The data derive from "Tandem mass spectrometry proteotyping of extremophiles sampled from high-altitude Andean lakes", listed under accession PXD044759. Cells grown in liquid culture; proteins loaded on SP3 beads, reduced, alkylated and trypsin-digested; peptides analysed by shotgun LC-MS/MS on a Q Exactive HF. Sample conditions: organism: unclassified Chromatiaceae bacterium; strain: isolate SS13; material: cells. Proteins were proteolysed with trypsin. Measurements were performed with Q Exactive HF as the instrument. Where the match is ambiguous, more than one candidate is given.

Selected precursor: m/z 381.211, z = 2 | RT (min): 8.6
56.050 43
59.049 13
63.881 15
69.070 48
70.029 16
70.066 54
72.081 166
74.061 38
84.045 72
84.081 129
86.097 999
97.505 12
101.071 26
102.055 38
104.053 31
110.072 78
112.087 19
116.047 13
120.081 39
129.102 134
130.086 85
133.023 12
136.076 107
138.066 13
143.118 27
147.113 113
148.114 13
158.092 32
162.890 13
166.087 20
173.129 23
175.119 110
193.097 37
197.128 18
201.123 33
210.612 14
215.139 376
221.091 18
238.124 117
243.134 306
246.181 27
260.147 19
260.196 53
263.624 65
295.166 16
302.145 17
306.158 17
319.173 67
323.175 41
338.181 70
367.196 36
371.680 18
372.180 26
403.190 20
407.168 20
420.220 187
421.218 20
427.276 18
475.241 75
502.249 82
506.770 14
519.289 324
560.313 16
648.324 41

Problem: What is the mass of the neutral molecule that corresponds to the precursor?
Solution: Taking the proton mass 1.00728 off the m/z and then multiplying by 2 gives 760.407 Da.

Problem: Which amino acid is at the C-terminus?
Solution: The residue is arginine (R).

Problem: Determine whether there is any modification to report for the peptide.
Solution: No.

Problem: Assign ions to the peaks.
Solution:
72.081	imm. V
74.061	imm. T
84.045	imm. E-H2O
86.097	imm. L/I
102.055	imm. E
112.087	imm. R-NH3
158.092	y1-NH3
173.129	int VT-CO
175.119	y1
201.123	int VT
210.612	y4²⁺
215.139	a2
243.134	b2
260.147	y5²⁺
302.145	y3-NH3
319.173	y3
403.190	y4-NH3
420.220	y4
519.289	y5

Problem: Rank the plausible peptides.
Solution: IEVTGSR
Estimated confidence: 0.95

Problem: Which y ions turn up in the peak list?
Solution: y1, y3, y4 and y5.

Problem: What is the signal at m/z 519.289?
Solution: Assignment for m/z 519.289: y5, i.e. the last 5 residues (VTGSR), charge 1+.

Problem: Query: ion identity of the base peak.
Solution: Ion imm. L/I is the peak at m/z 86.097: the immonium ion of leucine or isoleucine.

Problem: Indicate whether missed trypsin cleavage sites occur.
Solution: Zero.